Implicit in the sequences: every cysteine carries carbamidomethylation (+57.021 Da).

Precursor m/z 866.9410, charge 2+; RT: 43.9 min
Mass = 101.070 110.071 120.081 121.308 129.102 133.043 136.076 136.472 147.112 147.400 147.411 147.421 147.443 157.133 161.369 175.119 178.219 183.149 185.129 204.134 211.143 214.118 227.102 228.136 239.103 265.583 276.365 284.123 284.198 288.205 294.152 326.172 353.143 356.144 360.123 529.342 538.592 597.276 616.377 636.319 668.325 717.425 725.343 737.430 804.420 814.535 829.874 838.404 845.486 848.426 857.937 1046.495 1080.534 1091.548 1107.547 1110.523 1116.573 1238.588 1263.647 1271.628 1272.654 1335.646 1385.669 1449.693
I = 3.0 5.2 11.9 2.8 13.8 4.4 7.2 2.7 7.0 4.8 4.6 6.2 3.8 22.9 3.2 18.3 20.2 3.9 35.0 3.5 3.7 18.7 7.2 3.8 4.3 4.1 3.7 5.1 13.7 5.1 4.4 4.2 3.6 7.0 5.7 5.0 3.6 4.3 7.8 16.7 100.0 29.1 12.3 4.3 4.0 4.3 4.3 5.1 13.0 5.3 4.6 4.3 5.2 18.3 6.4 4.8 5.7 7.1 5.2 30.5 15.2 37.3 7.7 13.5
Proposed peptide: AIVNPM[Oxidation]DMQTSGALLR
Match confidence: weak
Lower-ranked matches: AIVNPMDM[Oxidation]QTSGALLR (weak)
Precursor neutral mass: 1731.867 Da
Assigned peaks (best match): 101.070 = imm. Q; 157.133 = a_2; 175.119 = y_1; 185.129 = b_2; 214.118 = VN internal; 284.198 = b_3; 288.205 = y_2; 360.123 = PM[Oxidation]D internal; 529.342 = y_5; 616.377 = y_6; 636.319 = y_12-64^2+; 668.325 = y_12^2+; 717.425 = y_7; 725.343 = y_13^2+; 845.486 = y_8; 857.937 = parent-18^2+; 1091.548 = y_10; 1238.588 = y_11; 1271.628 = y_12-64; 1335.646 = y_12; 1385.669 = y_13-64; 1449.693 = y_13

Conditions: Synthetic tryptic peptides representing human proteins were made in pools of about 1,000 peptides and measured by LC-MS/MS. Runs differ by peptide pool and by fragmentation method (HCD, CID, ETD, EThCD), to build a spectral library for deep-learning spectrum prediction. Sample conditions: run type: standard; material: synthetic tryptic peptide pool. MS instrument: Orbitrap Fusion ETD | fragmentation: HCD. The sample consists of synthetic peptides.